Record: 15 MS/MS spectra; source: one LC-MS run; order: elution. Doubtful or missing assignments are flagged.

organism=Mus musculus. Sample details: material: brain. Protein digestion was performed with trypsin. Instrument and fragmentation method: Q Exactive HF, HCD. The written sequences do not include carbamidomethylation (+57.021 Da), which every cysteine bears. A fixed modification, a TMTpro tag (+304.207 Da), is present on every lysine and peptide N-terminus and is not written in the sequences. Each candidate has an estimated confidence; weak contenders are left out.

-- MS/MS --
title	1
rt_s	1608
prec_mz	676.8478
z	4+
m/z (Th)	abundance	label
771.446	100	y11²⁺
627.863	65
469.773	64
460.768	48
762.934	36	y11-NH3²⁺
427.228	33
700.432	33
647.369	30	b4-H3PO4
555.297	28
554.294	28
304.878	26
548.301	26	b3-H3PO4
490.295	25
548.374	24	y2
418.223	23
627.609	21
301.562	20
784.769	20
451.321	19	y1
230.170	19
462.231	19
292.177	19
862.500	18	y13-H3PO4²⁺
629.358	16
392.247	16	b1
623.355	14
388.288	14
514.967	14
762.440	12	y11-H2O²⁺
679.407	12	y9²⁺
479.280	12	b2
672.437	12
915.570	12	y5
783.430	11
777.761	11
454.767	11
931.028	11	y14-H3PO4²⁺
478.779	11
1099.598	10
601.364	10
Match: SSS[Phospho]VHS[Phospho]IPSTANRPNRPK isolated at M+1
Estimated confidence: 0.65
Other possibilities: SSS[Phospho]VHSIPS[Phospho]TANRPNRPK isolated at M+1 (0.25)
The site of the modification is ambiguous.
Protein match: Calcium-activated potassium channel subunit alpha-1 (Kcnma1, Q08460)
Location: 1176-1193
Protein's organism: Mus musculus

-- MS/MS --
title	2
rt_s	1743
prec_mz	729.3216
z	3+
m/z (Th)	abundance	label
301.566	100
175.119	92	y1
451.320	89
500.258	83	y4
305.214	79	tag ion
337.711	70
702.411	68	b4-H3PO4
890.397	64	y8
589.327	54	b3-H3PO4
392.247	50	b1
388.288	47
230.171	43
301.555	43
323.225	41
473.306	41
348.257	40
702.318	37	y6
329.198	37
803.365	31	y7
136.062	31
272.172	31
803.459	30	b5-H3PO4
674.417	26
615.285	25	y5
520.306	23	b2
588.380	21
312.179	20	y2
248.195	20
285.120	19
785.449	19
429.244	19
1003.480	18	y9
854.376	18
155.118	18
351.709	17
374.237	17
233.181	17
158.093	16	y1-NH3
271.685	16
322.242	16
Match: SQS[Phospho]LTNS[Phospho]LSTSDTSHR isolated at M+1
Estimated confidence: 0.95
Mods: phosphorylation on S3 and phosphorylation on S7
Calculated monoisotopic mass: 2183.9422 Da
Cleavages seen: 10 of 15
Protein match: Synapsin-3 (Syn3, Q8JZP2)
Location: 538-553
Protein's organism: Mus musculus
Residues whose order the peaks leave open: S3-S7, T13-S14

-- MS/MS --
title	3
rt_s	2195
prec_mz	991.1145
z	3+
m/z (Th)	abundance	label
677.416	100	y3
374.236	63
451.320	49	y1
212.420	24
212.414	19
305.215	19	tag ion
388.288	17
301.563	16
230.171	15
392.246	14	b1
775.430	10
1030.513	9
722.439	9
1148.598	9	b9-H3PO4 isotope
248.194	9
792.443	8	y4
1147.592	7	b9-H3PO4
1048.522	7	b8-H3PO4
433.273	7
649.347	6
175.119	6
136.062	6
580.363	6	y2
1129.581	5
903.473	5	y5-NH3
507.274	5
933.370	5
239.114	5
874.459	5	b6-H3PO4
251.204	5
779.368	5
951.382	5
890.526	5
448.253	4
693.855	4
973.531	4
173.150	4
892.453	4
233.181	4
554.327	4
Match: SPT[Phospho]STNSSVHT[Phospho]GSDVEQDPEK isolated at M+1
Estimated confidence: 0.10
Other possibilities: SPT[Phospho]STNSSVHTGS[Phospho]DVEQDPEK isolated at M+1 (0.10); SPTS[Phospho]TNSSVHT[Phospho]GSDVEQDPEK isolated at M+1 (0.10); SPTS[Phospho]TNSSVHTGS[Phospho]DVEQDPEK isolated at M+1 (0.10); anything else (0.60)
The site of the modification is ambiguous.

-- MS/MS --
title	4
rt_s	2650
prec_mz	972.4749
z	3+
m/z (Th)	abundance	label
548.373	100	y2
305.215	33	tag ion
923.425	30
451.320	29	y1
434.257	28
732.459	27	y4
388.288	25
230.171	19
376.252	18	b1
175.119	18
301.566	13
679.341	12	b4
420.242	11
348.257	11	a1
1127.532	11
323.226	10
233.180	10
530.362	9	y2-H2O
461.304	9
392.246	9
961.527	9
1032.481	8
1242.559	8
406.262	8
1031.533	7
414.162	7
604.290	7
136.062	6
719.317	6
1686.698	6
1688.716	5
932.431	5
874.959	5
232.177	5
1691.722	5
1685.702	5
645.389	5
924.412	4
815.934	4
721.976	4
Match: AMGDEDSGDSDTS[Phospho]PKPSPK isolated at M+2
Estimated confidence: 0.35
Other possibilities: AMGDEDSGDS[Phospho]DTSPKPSPK isolated at M+2 (0.20); AMGDEDS[Phospho]GDSDTSPKPSPK isolated at M+2 (0.20); AMGDEDSGDSDT[Phospho]SPKPSPK isolated at M+2 (0.15); anything else (0.10)
The site of the modification is ambiguous.
Protein match: Disks large-associated protein 1 (Dlgap1, Q9D415)
Location: 356-374
Protein's organism: Mus musculus

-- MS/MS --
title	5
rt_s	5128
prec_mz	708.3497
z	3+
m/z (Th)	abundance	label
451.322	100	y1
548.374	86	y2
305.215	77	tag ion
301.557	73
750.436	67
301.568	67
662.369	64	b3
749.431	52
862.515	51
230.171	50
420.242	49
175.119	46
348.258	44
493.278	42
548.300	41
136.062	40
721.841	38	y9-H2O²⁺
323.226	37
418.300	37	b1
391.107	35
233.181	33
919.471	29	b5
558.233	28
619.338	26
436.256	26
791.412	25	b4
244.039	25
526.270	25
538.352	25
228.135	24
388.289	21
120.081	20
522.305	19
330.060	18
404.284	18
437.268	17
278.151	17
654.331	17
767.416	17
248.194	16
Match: LEDEQPPT[Phospho]LS[Phospho]PK isolated at M+1
Estimated confidence: 0.99
Mods: phosphorylation on T8 and phosphorylation on S10
Calculated monoisotopic mass: 2121.0293 Da
Cleavages seen: 6 of 11
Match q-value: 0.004
Protein match: Calcium-activated potassium channel subunit alpha-1 (Kcnma1, Q08460)
Location: 702-713
Protein's organism: Mus musculus
Residues whose order the peaks leave open: E2-D3, P6-S10

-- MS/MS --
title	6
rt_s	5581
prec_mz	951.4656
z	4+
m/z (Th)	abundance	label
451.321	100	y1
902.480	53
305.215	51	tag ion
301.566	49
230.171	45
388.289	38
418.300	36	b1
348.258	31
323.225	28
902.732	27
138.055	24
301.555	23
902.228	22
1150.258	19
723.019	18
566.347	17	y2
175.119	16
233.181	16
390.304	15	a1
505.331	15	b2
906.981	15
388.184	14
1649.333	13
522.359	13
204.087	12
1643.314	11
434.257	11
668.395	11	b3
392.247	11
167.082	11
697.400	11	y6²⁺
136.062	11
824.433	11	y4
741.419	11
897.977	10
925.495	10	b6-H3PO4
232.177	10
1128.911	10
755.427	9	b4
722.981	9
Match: LSYSTS[Phospho]QEFSSREELLS[Phospho]HKEEDK isolated at M+1
Estimated confidence: 0.15
Other possibilities: LSYSTS[Phospho]QEFS[Phospho]SREELLSHKEEDK isolated at M+1 (0.10); LSYSTS[Phospho]QEFSS[Phospho]REELLSHKEEDK isolated at M+1 (0.10); LSYST[Phospho]SQEFSSREELLS[Phospho]HKEEDK isolated at M+1 (0.10); anything else (0.55)
The site of the modification is ambiguous.

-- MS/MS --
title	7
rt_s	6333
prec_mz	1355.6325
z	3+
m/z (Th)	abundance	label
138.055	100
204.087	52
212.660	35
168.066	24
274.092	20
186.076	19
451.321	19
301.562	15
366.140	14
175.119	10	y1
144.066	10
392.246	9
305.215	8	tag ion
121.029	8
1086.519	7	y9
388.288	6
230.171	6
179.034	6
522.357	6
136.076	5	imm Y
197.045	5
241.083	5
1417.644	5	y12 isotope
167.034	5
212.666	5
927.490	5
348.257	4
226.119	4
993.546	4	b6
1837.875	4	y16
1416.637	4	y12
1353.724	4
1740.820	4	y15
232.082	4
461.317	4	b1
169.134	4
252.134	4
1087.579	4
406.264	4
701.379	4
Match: RPYTGNPQYTYNNWS[Phospho]PPVQSNETSNGYFLER isolated at M+1
Estimated confidence: 0.40
Other possibilities: RPYTGNPQY[Phospho]TYNNWSPPVQSNETSNGYFLER isolated at M+1 (0.05); RPYTGNPQYT[Phospho]YNNWSPPVQSNETSNGYFLER isolated at M+1 (0.05); RPYTGNPQYTY[Phospho]NNWSPPVQSNETSNGYFLER isolated at M+1 (0.05); anything else (0.45)
The site of the modification is ambiguous.

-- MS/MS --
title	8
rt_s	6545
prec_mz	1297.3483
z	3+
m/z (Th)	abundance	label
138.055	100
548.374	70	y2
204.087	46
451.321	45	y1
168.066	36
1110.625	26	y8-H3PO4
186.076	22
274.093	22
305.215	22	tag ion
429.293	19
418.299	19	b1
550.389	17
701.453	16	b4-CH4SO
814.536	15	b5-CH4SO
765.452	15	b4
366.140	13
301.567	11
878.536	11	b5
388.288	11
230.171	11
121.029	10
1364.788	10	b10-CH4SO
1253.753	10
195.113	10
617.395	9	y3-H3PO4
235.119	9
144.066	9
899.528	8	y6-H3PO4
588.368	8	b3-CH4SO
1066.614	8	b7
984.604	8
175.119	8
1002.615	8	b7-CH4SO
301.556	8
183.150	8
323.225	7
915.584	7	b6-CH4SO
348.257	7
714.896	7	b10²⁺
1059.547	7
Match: LM[Oxidation]SLLTSPHQPPPPPPASASPSAVPNGPQS[Phospho]PK isolated at M+1
Estimated confidence: 0.90
Mods: oxidation on M2 and phosphorylation on S30
Calculated monoisotopic mass: 3888.0142 Da
Cleavages seen: 7 of 31
Protein match: Formin-binding protein 1 (Fnbp1, Q80TY0)
Location: 329-360
Protein's organism: Mus musculus
Residues whose order the peaks leave open: M2-L4, T6-S7, P8-Q10, P11-S30

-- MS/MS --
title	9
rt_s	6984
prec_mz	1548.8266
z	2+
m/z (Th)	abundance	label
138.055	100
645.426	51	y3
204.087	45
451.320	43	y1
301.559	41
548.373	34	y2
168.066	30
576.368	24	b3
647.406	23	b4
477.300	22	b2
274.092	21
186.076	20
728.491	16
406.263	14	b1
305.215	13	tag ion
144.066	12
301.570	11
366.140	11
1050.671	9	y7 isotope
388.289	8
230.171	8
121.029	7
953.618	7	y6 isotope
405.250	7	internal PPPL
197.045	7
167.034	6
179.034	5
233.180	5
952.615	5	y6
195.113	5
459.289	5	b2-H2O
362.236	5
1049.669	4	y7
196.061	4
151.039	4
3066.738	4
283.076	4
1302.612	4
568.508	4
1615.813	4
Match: TAVAPPPLPGANNSGSET[Phospho]PPPLPPK isolated at M+2
Estimated confidence: 0.50
Other possibilities: TAVAPPPLPGANNSGS[Phospho]ETPPPLPPK isolated at M+2 (0.15); TAVAPPPLPGANNS[Phospho]GSETPPPLPPK isolated at M+2 (0.10); TAVAPPPLPGANN[Deamidated]S[Phospho]GSETPPPLPPK isolated at M+1 (0.10); anything else (0.15)
Protein match: WAS/WASL-interacting protein family member 3 (Wipf3, P0C7L0)
Location: 321-345
Protein's organism: Mus musculus

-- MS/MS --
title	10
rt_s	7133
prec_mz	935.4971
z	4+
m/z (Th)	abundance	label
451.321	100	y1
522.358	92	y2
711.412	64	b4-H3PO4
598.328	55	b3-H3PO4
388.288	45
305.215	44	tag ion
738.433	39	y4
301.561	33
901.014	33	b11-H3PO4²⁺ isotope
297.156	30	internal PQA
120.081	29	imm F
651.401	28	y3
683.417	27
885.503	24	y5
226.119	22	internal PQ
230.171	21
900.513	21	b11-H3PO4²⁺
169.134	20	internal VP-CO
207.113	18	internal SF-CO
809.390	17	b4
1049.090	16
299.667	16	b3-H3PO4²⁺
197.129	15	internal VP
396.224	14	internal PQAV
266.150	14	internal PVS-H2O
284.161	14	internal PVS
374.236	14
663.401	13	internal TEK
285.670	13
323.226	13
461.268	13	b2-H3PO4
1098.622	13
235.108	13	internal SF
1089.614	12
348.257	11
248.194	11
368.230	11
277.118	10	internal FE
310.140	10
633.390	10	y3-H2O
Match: S[Phospho]SHLPTEVTEKPQAVPVSFEFSEAK isolated at M+2
Estimated confidence: 0.55
Other possibilities: S[Phospho]SHLPTEVTEKPQ[Deamidated]AVPVSFEFSEAK isolated at M+1 (0.25); SS[Phospho]HLPTEVTEKPQAVPVSFEFSEAK isolated at M+2 (0.10)
Protein match: Microtubule-associated protein 1B (Map1b, P14873)
Location: 1340-1364
Protein's organism: Mus musculus

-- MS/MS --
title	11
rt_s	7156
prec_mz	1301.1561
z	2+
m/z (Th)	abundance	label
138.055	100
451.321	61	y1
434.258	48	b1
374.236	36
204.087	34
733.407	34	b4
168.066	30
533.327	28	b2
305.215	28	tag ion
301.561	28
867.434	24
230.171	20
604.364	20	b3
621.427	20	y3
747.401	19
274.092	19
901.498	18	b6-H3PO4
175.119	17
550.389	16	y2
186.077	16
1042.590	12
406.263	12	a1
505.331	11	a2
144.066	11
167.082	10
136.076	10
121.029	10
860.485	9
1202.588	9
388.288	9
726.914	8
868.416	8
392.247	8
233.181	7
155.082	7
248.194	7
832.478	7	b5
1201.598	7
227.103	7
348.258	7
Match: EVAEVS[Phospho]PLS[Phospho]AANM[Oxidation]SIAVK isolated at M+1
Estimated confidence: 0.90
Other possibilities: EVAEVS[Phospho]PLSAANM[Oxidation]S[Phospho]IAVK isolated at M+1 (0.05)
The site of the modification is ambiguous.
Mods: phosphorylation on S6, phosphorylation on S9 and oxidation on M13
Calculated monoisotopic mass: 2599.2867 Da
Cleavages seen: 8 of 17
Protein match: Voltage-dependent P/Q-type calcium channel subunit alpha-1A (Cacna1a, P97445)
Location: 747-764
Protein's organism: Mus musculus
Residues whose order the peaks leave open: S6-I15

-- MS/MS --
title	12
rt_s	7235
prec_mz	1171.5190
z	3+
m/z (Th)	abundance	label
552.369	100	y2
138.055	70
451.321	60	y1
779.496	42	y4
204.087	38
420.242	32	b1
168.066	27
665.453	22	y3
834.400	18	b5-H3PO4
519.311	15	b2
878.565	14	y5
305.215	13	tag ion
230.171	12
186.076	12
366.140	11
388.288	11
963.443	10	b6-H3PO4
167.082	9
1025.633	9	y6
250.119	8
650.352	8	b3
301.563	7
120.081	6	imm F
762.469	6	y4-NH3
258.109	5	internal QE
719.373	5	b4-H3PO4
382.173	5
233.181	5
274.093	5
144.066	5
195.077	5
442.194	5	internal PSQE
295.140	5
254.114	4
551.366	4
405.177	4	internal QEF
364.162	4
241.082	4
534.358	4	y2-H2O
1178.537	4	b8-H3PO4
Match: DVMS[Phospho]DETNNEETES[Phospho]PSQEFVNITK isolated at M+1
Estimated confidence: 0.60
Other possibilities: DVMS[Phospho]DETNNEETESPS[Phospho]QEFVNITK isolated at M+1 (0.15); DVMS[Phospho]DETNNEET[Phospho]ESPSQEFVNITK isolated at M+1 (0.10); DVMS[Phospho]DET[Phospho]NNEETESPSQEFVNITK isolated at M+1 (0.05)
The site of the modification is ambiguous.
Protein match: Microtubule-associated protein 1B (Map1b, P14873)
Location: 1138-1161
Protein's organism: Mus musculus

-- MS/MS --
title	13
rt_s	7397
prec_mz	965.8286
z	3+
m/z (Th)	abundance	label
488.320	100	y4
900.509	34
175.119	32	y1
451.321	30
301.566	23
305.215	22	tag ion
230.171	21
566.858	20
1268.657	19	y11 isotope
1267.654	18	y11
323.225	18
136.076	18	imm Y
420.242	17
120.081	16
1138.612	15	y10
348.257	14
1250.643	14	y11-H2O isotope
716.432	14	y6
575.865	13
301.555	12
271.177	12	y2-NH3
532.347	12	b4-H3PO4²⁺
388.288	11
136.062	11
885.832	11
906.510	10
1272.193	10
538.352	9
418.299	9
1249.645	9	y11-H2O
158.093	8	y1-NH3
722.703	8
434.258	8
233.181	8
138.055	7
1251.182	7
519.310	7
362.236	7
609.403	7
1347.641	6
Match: KRTS[Phospho]S[Phospho]IADEGTYTLDSILR isolated at M+1
Estimated confidence: 0.45
Other possibilities: KRT[Phospho]SS[Phospho]IADEGTYTLDSILR isolated at M+1 (0.15); KRTS[Phospho]SIADEGTYT[Phospho]LDSILR isolated at M+1 (0.05); KRTS[Phospho]SIADEGT[Phospho]YTLDSILR isolated at M+1 (0.05); anything else (0.30)
The site of the modification is ambiguous.

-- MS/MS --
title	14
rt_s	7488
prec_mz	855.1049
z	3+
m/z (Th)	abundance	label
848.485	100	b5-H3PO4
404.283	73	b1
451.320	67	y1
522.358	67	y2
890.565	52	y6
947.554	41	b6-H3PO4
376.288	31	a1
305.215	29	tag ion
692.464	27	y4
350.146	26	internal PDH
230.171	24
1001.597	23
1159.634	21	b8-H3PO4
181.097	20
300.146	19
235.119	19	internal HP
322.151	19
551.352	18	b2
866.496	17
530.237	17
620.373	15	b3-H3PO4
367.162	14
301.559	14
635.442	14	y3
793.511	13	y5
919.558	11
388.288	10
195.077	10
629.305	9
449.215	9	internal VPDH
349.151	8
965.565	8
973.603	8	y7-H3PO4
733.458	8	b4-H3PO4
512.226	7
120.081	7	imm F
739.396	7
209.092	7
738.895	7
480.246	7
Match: VFS[Phospho]LDVPDHPT[Phospho]PTGLAK isolated at M+1
Estimated confidence: 0.99
Mods: phosphorylation on S3 and phosphorylation on T11
Calculated monoisotopic mass: 2561.2829 Da
Cleavages seen: 8 of 16
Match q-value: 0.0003
Protein match: Protein phosphatase 1 regulatory subunit 29 (Elfn2, Q68FM6)
Location: 645-661
Protein's organism: Mus musculus
Residues whose order the peaks leave open: S3-T11

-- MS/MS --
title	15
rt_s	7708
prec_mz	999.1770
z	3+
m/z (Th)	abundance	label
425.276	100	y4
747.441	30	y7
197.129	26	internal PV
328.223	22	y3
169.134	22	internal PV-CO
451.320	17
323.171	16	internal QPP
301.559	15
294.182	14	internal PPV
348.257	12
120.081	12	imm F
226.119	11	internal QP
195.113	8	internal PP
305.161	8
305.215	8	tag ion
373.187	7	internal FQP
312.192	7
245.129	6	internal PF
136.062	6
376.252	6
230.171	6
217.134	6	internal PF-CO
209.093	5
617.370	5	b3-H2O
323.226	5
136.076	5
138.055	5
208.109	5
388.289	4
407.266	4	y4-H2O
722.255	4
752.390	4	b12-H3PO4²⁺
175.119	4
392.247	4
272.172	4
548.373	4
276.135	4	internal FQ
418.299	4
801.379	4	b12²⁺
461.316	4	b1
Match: RSSAGSLES[Phospho]NVEFQPFQPPQPPVL
Estimated confidence: 0.40
Other possibilities: RSSAGS[Phospho]LESNVEFQPFQPPQPPVL (0.10); anything else (0.50)
The site of the modification is ambiguous.